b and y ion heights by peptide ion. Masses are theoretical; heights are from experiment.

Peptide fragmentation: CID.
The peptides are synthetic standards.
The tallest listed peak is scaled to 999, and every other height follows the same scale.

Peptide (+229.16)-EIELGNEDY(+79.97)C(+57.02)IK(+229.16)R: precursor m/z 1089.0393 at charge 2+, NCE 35
359.213; 110 = b_1
472.297; 130 = b_2
532.377; 30 = y_2
582.278; 70 = y_6^2
601.339; 360 = b_3
645.461; 30 = y_3
646.799; 80 = y_7^2
703.820; 20 = y_8^2
714.424; 230 = b_4
732.331; 30 = y_9^2
771.445; 130 = b_5
788.873; 50 = y_10^2
805.492; 50 = y_4
853.395; 30 = y_11^2
885.488; 110 = b_6
909.937; 100 = y_12^2
1001.984; 150 = b_12^2
1014.531; 280 = b_7
1048.521; 999 = y_5
1129.557; 549 = b_8
1163.548; 110 = y_6
1292.591; 40 = y_7
1372.587; 50 = b_9
1406.634; 50 = y_8
1463.655; 150 = y_9
1532.618; 80 = b_10
1576.739; 150 = y_10
1645.702; 10 = b_11
1705.782; 20 = y_11
1818.866; 20 = y_12

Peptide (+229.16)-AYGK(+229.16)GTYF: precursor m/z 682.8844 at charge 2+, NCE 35
301.207; 220 = b_1
329.150; 20 = y_2
430.197; 30 = y_3
439.779; 150 = b_4^2
464.271; 170 = b_2
468.289; 80 = b_5^2
487.219; 10 = y_4
518.813; 480 = b_6^2
521.292; 50 = b_3
532.784; 50 = y_7^2
600.345; 999 = b_7^2
844.477; 50 = y_5
878.550; 20 = b_4
901.498; 280 = y_6
935.571; 40 = b_5
1036.619; 30 = b_6
1064.561; 340 = y_7

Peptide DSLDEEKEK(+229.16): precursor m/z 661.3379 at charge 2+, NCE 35
316.150; 10 = b_3
376.276; 999 = y_1
381.732; 10 = y_4^2
409.182; 10 = b_7^2
431.177; 110 = b_4
446.253; 30 = y_5^2
473.704; 40 = b_8^2
503.766; 80 = y_6^2
505.318; 889 = y_2
560.220; 240 = b_5
603.824; 120 = y_8^2
633.413; 749 = y_3
689.262; 180 = b_6
762.456; 789 = y_4
817.357; 340 = b_7
891.498; 320 = y_5
946.400; 350 = b_8
1006.525; 10 = y_6

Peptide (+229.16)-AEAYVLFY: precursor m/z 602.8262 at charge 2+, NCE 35
329.150; 295 = y_2
442.234; 91 = y_3
541.302; 23 = y_4
664.350; 45 = b_4
763.419; 272 = b_5
876.503; 999 = b_6
1023.571; 91 = b_7